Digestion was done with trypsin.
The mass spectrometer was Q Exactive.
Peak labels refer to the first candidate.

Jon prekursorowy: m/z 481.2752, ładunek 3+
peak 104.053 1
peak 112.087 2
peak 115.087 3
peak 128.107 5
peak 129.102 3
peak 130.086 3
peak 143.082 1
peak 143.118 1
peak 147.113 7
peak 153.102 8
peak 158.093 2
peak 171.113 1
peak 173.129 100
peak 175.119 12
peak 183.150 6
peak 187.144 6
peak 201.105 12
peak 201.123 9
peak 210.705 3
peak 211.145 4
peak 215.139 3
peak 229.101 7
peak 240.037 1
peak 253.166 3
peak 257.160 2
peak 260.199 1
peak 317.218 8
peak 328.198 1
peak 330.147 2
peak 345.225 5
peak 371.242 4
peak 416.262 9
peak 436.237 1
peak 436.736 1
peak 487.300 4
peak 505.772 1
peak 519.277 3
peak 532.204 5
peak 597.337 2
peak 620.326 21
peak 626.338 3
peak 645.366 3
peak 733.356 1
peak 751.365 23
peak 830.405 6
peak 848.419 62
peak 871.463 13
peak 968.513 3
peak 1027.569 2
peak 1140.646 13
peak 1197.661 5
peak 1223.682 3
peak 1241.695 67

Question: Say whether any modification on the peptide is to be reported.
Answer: None to report.

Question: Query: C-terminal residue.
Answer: R = arginine.

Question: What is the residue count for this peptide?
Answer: A total of 14 residues.

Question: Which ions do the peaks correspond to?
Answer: Imm-R-NH3 at 112.087 | int. AA-CO at 115.087 | int. AA at 143.082 | int. AV-CO at 143.118 | y1-NH3 at 158.093 | int. AV at 171.113 | a2 at 173.129 | y1 at 175.119 | int. LT-CO at 187.144 | b2 at 201.123 | int. LT at 215.139 | y2-NH3 at 257.160 | y3-NH3 at 328.198 | y3 at 345.225 | int. TLR at 371.242 | y4 at 416.262 | y9^2 at 436.237 | y9^2 iso1 at 436.736 | y5 at 487.300 | y10-NH3^2 at 505.772 | y7 at 645.366 | y9 at 871.463 | y10 at 1027.569 | y11 at 1140.646 | y12-H2O at 1223.682 | y12 at 1241.695

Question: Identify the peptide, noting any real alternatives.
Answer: {"SLTLRPEGTAAAVR": "99%"}

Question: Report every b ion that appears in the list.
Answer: b2.

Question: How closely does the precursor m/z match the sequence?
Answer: A theoretical m/z of 481.2756 puts the error at -0.8 ppm.

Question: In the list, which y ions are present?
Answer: y1, y3, y4, y5, y7, y9, y10, y11 and y12.

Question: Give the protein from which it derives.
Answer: Histidine--tRNA ligase (hisS, O32039), residues 75 to 88.